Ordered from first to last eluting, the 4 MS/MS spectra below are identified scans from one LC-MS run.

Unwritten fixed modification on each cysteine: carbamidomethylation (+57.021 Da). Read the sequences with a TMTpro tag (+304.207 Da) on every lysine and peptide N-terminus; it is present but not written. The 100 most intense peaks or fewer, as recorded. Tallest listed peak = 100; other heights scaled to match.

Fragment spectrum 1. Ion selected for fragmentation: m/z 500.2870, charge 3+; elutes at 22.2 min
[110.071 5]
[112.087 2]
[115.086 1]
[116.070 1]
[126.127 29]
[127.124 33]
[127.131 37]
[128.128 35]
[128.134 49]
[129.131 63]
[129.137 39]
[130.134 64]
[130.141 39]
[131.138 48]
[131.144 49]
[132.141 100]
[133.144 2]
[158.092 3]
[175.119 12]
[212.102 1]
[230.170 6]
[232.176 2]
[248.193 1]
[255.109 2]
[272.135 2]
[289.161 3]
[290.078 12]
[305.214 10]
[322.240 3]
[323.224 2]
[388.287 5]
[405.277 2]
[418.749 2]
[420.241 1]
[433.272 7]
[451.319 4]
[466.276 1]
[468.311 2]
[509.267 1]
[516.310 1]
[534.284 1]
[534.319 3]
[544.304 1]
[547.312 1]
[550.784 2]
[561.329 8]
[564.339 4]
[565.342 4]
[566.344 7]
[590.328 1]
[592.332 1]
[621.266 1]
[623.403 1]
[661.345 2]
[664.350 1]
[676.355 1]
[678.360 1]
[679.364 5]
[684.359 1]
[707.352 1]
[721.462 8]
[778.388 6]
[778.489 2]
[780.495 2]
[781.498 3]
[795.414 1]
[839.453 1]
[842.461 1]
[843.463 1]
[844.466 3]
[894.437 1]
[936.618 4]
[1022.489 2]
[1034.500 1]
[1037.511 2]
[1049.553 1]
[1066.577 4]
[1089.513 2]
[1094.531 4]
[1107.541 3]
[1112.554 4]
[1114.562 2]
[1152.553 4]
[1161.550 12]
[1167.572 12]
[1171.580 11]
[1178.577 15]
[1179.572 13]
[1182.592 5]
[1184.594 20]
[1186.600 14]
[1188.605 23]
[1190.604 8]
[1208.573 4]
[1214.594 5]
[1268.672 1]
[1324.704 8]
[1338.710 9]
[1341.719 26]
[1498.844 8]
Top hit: QTEDKNR (fairly confident)
Chemical formula: C50[13C]14H109N15[15N]4O21 | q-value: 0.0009 | Source protein: Liprin-alpha 1 (Ppfia1, B8QI33) | Stretches of unproven order: none
Interpreted peaks: 112.09 imm. R-NH3 | 126.13 reporter ion | 127.12 reporter ion | 127.13 reporter ion | 128.13 reporter ion | 128.13 reporter ion | 129.13 reporter ion | 129.14 reporter ion | 130.13 reporter ion | 130.14 reporter ion | 131.14 reporter ion | 131.14 reporter ion | 132.14 reporter ion | 133.14 reporter ion | 158.09 y(1)-NH3 | 175.12 y(1) | 272.14 y(2)-NH3 | 289.16 y(2) | 305.21 tag ion | 405.28 a(1) | 418.75 y(4)^2 | 433.27 b(1) | 516.31 b(2)-H2O | 534.32 b(2) | 721.46 y(3) | 778.39 b(4) | 1049.55 y(6)-NH3 | 1066.58 y(6) | 1498.84 parent

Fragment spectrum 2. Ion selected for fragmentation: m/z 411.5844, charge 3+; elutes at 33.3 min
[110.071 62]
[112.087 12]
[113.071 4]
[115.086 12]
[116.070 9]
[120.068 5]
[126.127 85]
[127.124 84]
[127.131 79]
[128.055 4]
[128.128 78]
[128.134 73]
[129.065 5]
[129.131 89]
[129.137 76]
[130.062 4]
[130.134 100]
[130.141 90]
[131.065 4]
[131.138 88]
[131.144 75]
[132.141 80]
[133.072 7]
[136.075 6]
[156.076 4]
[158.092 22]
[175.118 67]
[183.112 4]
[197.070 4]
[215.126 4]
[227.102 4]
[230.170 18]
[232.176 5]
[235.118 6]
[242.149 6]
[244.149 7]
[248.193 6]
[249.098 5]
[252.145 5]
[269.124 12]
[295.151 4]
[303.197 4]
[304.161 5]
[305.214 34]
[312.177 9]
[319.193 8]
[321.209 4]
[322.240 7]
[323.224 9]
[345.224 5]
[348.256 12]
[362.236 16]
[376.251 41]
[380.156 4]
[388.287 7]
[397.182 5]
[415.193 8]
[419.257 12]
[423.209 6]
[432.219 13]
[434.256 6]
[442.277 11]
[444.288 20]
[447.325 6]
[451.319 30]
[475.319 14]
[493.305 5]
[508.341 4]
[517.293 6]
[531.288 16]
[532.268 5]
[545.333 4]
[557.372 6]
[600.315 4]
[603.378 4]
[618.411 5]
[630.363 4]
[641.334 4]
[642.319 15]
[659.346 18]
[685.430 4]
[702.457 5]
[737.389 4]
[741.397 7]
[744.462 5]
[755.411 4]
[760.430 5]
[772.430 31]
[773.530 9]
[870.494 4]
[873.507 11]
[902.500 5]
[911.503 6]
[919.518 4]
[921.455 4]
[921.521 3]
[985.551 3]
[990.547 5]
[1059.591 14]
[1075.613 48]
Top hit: RLQVQER (confident)
Chemical formula: C46[13C]7H94N16[15N]2O15 | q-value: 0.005 | Source protein: GTP cyclohydrolase 1 (Gch1, Q05915) | Stretches of unproven order: none
Interpreted peaks: 112.09 imm. R-NH3 | 126.13 reporter ion | 127.12 reporter ion | 127.13 reporter ion | 128.13 reporter ion | 128.13 reporter ion | 129.13 reporter ion | 129.14 reporter ion | 130.13 reporter ion | 130.14 reporter ion | 131.14 reporter ion | 131.14 reporter ion | 132.14 reporter ion | 158.09 y(1)-NH3 | 175.12 y(1) | 304.16 y(2) | 305.21 tag ion | 415.19 y(3)-NH3 | 432.22 y(3) | 531.29 y(4) | 557.37 b(2)-NH3 | 641.33 y(5)-H2O | 642.32 y(5)-NH3 | 659.35 y(5) | 685.43 b(3)-NH3 | 702.46 b(3) | 772.43 y(6)

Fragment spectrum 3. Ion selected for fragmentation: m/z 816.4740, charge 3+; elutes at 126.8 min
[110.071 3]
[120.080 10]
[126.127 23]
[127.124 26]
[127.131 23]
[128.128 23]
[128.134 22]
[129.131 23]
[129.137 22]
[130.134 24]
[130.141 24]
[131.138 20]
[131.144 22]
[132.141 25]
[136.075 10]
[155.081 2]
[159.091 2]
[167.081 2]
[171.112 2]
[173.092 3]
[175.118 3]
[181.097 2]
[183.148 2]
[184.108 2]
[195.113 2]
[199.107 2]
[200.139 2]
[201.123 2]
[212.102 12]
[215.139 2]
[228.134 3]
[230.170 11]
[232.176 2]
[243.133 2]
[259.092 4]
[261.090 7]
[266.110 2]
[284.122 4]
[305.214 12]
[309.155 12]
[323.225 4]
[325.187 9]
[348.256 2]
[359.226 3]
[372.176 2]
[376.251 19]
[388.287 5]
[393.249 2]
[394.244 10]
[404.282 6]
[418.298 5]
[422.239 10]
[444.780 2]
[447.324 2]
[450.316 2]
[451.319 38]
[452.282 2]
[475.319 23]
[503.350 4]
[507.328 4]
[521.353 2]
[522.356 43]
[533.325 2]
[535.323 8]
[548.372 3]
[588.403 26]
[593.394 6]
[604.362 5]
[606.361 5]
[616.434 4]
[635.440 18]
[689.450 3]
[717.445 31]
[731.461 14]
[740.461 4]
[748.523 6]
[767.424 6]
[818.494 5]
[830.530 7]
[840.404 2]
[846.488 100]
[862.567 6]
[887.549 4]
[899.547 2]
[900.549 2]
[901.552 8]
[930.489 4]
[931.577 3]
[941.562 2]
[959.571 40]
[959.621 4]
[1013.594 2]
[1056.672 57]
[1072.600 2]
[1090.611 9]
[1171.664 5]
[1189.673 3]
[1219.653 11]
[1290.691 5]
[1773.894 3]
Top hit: AVLEELMEATPPNLLAK (confident)
Chemical formula: C98[13C]14H189N21[15N]4O32S | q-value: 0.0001 | Source protein: Serine/threonine-protein kinase SMG1 (Smg1, Q8BKX6) | Stretches of unproven order: none
Interpreted peaks: 126.13 reporter ion | 127.12 reporter ion | 127.13 reporter ion | 128.13 reporter ion | 128.13 reporter ion | 129.13 reporter ion | 129.14 reporter ion | 130.13 reporter ion | 130.14 reporter ion | 131.14 reporter ion | 131.14 reporter ion | 132.14 reporter ion | 155.08 internal-AT-H2O | 171.11 internal-TP-CO | 173.09 internal-AT | 181.10 internal-TP-H2O | 184.11 internal-PN-CO | 195.11 internal-PP | 199.11 internal-TP | 200.14 internal-NL-CO | 212.10 internal-PN | 215.14 internal-LE-CO | 228.13 internal-NL | 243.13 internal-LE | 259.09 internal-EE | 261.09 internal-ME | 305.21 tag ion | 309.16 internal-PPN | 325.19 internal-PNL | 348.26 a(1) | 372.18 internal-LEE | 376.25 b(1) | 422.24 internal-PPNL | 447.32 a(2) | 451.32 y(1) | 475.32 b(2) | 522.36 y(2) | 535.32 internal-PPNLL | 588.40 b(3) | 606.36 internal-PPNLLA | 635.44 y(3) | 689.45 a(4) | 717.45 b(4) | 748.52 y(4) | 818.49 a(5) | 846.49 b(5) | 862.57 y(5) | 931.58 a(6) | 941.56 b(6)-H2O | 959.57 b(6) | 959.62 y(6) | 1056.67 y(7) | 1072.60 b(7)-H2O | 1090.61 b(7) | 1219.65 b(8) | 1290.69 b(9)
Likely interfering peptide: VVLDVGSGTGILCMFAAK (3+), giving 503.35 b(2) | 593.39 y(3) | 616.43 b(3) | 731.46 b(4) | 740.46 y(4) | 830.53 b(5) | 887.55 b(6) | 1189.67 b(10)

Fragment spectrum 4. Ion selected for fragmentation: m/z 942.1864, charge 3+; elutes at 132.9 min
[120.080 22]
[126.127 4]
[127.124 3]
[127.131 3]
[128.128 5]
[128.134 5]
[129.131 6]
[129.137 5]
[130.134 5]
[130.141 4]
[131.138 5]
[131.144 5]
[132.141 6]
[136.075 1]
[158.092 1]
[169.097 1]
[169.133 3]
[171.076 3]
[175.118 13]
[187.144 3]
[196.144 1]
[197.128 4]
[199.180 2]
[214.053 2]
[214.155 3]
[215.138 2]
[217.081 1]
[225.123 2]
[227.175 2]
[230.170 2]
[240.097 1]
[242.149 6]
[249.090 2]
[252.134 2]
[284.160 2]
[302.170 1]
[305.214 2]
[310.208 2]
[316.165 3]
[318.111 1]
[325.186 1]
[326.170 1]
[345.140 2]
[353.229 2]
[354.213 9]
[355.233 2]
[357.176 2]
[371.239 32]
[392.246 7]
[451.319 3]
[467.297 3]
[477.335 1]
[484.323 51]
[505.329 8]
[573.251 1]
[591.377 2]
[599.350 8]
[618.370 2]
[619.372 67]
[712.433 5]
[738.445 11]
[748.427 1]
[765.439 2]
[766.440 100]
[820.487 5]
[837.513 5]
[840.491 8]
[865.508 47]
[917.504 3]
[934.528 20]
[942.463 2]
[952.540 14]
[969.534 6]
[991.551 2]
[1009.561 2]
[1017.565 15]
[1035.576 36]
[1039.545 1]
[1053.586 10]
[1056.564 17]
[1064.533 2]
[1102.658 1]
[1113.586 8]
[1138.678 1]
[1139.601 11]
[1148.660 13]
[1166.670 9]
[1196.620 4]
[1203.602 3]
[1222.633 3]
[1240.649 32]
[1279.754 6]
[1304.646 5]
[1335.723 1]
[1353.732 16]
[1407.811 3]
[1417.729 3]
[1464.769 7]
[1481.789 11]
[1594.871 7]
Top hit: SLNFVSTLLQITM[Oxidation]SEQLDLPVR (confident)
Chemical formula: C119[13C]7H211N29[15N]2O39S | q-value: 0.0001 | Source protein: Importin-7 (Ipo7, Q9EPL8) | Stretches of unproven order: P20-V21
Interpreted peaks: 120.08 imm. F | 126.13 reporter ion | 127.12 reporter ion | 127.13 reporter ion | 128.13 reporter ion | 128.13 reporter ion | 129.13 reporter ion | 129.14 reporter ion | 130.13 reporter ion | 130.14 reporter ion | 131.14 reporter ion | 131.14 reporter ion | 132.14 reporter ion | 158.09 y(1)-NH3 | 169.13 internal-PV-CO | 175.12 y(1) | 187.14 internal-TL-CO | 197.13 internal-PV | 199.18 internal-LL-CO | 214.16 internal-LQ-CO | 215.14 internal-TL | 217.08 internal-SE | 227.18 internal-LL | 242.15 internal-LQ | 249.09 internal-TM[Oxidation] | 284.16 internal-STL-H2O | 302.17 internal-STL | 305.21 tag ion | 326.17 internal-DLP | 345.14 internal-SEQ | 353.23 y(3)-H2O | 354.21 y(3)-NH3 | 355.23 internal-LLQ | 357.18 internal-QLD | 371.24 y(3) | 392.25 b(1) | 467.30 y(4)-NH3 | 477.34 a(2) | 484.32 y(4) | 505.33 b(2) | 591.38 a(3) | 599.35 y(5) | 619.37 b(3) | 712.43 y(6) | 738.45 a(4) | 748.43 b(4)-H2O | 766.44 b(4) | 837.51 a(5) | 840.49 y(7) | 865.51 b(5) | 934.53 b(6)-H2O | 952.54 b(6) | 969.53 y(8) | 1035.58 b(7)-H2O | 1039.55 y(9)-NH3 | 1053.59 b(7) | 1056.56 y(9) | 1138.68 a(8) | 1139.60 y(10)-CH4SO | 1148.66 b(8)-H2O | 1166.67 b(8) | 1203.60 y(10) | 1240.65 y(11)-CH4SO | 1279.75 b(9) | 1304.65 y(11) | 1353.73 y(12)-CH4SO | 1407.81 b(10) | 1417.73 y(12) | 1481.79 y(13)-CH4SO | 1594.87 y(14)-CH4SO

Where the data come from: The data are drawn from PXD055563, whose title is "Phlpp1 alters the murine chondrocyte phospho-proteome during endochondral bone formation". Sample species: Mus musculus. The proteins were cleaved with trypsin. Data were collected on Orbitrap Fusion Lumos.